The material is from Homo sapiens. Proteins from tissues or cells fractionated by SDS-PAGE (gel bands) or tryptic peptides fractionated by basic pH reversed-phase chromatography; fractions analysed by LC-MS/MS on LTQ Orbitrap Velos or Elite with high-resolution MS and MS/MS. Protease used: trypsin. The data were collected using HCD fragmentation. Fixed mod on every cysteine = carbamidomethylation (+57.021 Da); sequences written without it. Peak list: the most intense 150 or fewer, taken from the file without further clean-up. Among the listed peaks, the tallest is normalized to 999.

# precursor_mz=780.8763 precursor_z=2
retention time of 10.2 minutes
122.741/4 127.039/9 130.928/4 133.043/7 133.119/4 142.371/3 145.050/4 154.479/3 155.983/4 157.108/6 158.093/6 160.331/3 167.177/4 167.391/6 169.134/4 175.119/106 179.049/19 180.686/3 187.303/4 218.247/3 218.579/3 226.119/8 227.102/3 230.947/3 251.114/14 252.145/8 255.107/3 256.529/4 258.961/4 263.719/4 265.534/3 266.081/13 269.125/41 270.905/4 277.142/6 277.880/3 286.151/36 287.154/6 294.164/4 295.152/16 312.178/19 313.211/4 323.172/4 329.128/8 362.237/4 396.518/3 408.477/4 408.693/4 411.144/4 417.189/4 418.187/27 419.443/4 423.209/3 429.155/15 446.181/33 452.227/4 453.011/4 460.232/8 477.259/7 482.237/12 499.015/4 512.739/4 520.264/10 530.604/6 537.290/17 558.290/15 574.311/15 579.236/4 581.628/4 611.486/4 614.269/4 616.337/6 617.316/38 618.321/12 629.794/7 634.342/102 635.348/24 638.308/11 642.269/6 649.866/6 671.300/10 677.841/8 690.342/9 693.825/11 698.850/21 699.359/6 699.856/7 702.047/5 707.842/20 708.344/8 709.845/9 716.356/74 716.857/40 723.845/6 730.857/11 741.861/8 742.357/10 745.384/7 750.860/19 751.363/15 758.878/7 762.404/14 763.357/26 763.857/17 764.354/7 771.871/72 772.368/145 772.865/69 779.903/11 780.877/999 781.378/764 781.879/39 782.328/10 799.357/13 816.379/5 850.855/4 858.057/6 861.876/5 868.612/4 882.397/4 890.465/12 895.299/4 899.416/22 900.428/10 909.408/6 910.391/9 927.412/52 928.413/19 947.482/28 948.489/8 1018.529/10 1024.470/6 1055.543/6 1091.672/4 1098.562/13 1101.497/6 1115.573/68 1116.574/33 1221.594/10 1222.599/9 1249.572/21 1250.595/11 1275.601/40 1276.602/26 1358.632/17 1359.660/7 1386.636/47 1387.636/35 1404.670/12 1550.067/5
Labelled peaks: 133.043 [immonium C(cam)]; 157.108 [y1-H2O]; 158.093 [y1-NH3]; 175.119 [y1]; 226.119 [int. QP]; 269.125 [b2-NH3]; 286.151 [b2]; 287.154 [b2+i]; 295.152 [y2-NH3]; 312.178 [y2]; 323.172 [int. QPP]; 329.128 [int. CPA]; 418.187 [a3]; 423.209 [y3-NH3]; 429.155 [b3-NH3]; 446.181 [b3]; 460.232 [int. PPQH]; 482.237 [int. PAGQQ]; 512.739 [b9^2]; 520.264 [y4-NH3]; 537.290 [y4]; 558.290 [y10^2]; 614.269 [b5]; 617.316 [y5-NH3]; 618.321 [y5-NH3+i]; 629.794 [y11-NH3^2]; 634.342 [y5]; 635.348 [y5+i]; 638.308 [y11^2]; 671.300 [b6]; 693.825 [b12^2]; 707.842 [y12-NH3^2]; 708.344 [y12-NH3^2+i]; 716.356 [y12^2]; 716.857 [y12^2+i]; 745.384 [y6-NH3]; 762.404 [y6]; 771.871 [precursor-H2O^2]; 772.368 [precursor-NH3^2]; 772.865 [precursor-NH3^2+i]; 780.877 [precursor^2]; 781.378 [precursor^2+i]; 781.879 [precursor^2+2i]; 799.357 [b7]; 890.465 [y7]; 899.416 [a8]; 909.408 [b8-H2O]; 910.391 [b8-NH3]; 927.412 [b8]; 928.413 [b8+i]; 947.482 [y8]; 948.489 [y8+i]; 1018.529 [y9]; 1024.470 [b9]; 1115.573 [y10]; 1116.574 [y10+i]; 1249.572 [b11]; 1275.601 [y11]; 1276.602 [y11+i]; 1386.636 [b12]; 1387.636 [b12+i]
Assignment: ERCPAGQQPPQHR, probability 99%
Mods: only the fixed ones
Calculated mass: 1559.7375 Da
Mass error: +0.3 ppm
Intensity explained: 84%
Neutral mass: 1559.738 Da